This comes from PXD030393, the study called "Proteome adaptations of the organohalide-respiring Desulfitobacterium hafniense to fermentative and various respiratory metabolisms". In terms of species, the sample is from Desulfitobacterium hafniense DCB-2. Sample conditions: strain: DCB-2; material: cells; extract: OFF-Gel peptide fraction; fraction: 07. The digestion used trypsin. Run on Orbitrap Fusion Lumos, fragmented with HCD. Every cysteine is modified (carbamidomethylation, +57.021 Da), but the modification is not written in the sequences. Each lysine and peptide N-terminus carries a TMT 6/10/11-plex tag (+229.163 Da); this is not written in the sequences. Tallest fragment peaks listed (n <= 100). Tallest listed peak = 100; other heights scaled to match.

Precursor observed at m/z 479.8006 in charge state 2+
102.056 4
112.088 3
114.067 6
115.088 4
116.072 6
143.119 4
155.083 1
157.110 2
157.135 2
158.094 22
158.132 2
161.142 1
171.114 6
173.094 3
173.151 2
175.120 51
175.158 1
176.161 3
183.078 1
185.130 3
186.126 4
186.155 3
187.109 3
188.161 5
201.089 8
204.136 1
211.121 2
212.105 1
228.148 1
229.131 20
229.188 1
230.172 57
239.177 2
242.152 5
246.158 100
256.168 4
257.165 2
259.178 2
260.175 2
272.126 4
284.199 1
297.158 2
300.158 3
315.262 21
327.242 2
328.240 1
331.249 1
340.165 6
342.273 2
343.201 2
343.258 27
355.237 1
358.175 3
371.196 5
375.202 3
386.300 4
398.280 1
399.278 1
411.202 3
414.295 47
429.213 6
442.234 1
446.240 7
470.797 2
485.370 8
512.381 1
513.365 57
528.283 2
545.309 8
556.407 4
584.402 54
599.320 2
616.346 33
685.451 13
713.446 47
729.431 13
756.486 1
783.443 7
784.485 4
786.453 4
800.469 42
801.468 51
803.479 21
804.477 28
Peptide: IAVAEAR
How sure: high, 99%
Mods: only the fixed ones
Molecular formula: C39[13C]4H76N11[15N]O12
Calculated mass: 957.5810 Da
Precursor error: +5.9 ppm
Cleavages seen: 6 of 6
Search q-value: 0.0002
From protein: Small ribosomal subunit protein uS2 (rpsB, B8FRG5)
Organism: Desulfitobacterium hafniense
Observed mass: 957.587 Da
Residues whose order the peaks leave open: none
Fragment annotation: 175.120 = y1+, 246.158 = y2+, 375.202 = y3+, 446.240 = y4+, 545.309 = y5+, 616.346 = y6+, 343.258 = b1+, 414.295 = b2+, 513.365 = b3+, 584.402 = b4+, 713.446 = b5+, 784.485 = b6+, 157.110 = y1-H2O+, 158.094 = y1-NH3+, 228.148 = y2-H2O+, 229.131 = y2-NH3+, 358.175 = y3-NH3+, 429.213 = y4-NH3+, 528.283 = y5-NH3+, 599.320 = y6-NH3+, 315.262 = a1+, 386.300 = a2+, 485.370 = a3+, 556.407 = a4+, 685.451 = a5+, 756.486 = a6+, 470.797 = prec-H2O++, 143.119 = int. AV-CO, 171.114 = int. AV, 173.094 = int. AE-CO, 183.078 = int. AE-H2O, 201.089 = int. AE, 242.152 = int. AVA, 272.126 = int. AEA, 300.158 = int. VAE, 371.196 = int. AVAE, 102.056 = immonium E, 112.088 = immonium R-NH3, 230.172 = cleaved tag